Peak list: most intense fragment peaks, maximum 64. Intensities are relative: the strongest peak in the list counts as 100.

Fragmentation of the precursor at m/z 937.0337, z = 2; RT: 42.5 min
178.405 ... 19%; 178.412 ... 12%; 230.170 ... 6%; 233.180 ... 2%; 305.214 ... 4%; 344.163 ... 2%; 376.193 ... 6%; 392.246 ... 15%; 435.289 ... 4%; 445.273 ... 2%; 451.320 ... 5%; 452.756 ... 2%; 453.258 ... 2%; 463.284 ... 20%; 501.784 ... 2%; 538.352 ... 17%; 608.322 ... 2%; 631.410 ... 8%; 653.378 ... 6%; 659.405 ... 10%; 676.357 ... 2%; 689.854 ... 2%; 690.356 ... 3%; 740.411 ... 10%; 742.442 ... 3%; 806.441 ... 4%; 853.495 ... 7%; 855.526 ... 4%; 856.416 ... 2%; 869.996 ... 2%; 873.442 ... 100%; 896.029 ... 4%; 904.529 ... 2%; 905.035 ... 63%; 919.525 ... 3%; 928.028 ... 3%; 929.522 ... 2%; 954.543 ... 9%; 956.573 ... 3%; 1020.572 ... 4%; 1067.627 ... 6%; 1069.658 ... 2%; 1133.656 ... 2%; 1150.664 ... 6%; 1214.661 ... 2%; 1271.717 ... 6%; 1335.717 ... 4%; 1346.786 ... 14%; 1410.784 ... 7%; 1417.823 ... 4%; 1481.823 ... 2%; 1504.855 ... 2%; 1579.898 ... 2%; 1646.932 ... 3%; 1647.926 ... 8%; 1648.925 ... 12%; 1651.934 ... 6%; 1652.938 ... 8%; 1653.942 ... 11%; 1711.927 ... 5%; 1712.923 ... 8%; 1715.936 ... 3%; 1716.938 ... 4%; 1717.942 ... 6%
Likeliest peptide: [+304.2071]-SAPVM[+15.9949]LTLSDSK[+304.2071]
Chance of being right: 0.99
Modifications: a TMTpro tag on the N-terminus, oxidation on M5 and a TMTpro tag on K12 | Calculated monoisotopic mass: 1872.0523 Da | Mass error: +0.3 ppm | Share of listed intensity explained: 51% | Protein match: Retinoblastoma-binding protein 5 (RBBP5, Q15291) | Protein positions: 130-141 | Organism: Homo sapiens | Precursor neutral mass: 1872.053 Da
Fragment ions:
  451.320 y1
  538.352 y2
  653.378 y3
  740.411 y4
  853.495 y5
  954.543 y6
  1067.627 y7
  1214.661 y8
  1410.784 y10
  1481.823 y11
  392.246 b1
  463.284 b2
  659.405 b4
  806.441 b5
  919.525 b6
  1020.572 b7
  1133.656 b8
  1335.717 b10
  1150.664 y8-CH4SO
  1346.786 y10-CH4SO
  1417.823 y11-CH4SO
  445.273 b2-H2O
  742.442 b5-CH4SO
  855.526 b6-CH4SO
  956.573 b7-CH4SO
  1069.658 b8-CH4SO
  1271.717 b10-CH4SO
  435.289 a2
  631.410 a4
  905.035 prec-CH4SO++
  928.028 prec-H2O++
  344.163 PVM[+15.9949] internal
  305.214 whole tag

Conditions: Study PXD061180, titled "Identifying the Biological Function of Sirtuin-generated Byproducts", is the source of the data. The sample material stems from Homo sapiens. Sample conditions: strain: HCT116; material: cell lysate; extract: soluble fraction after 48-58 °C heat gradient; multiplexed treatments: water control, O-acetyl-ADP-ribose, ADP-ribose, nicotinamide, NAD, AMP (1 mM each). Digest: trypsin. Instrument = Orbitrap Fusion Lumos; fragmentation = HCD.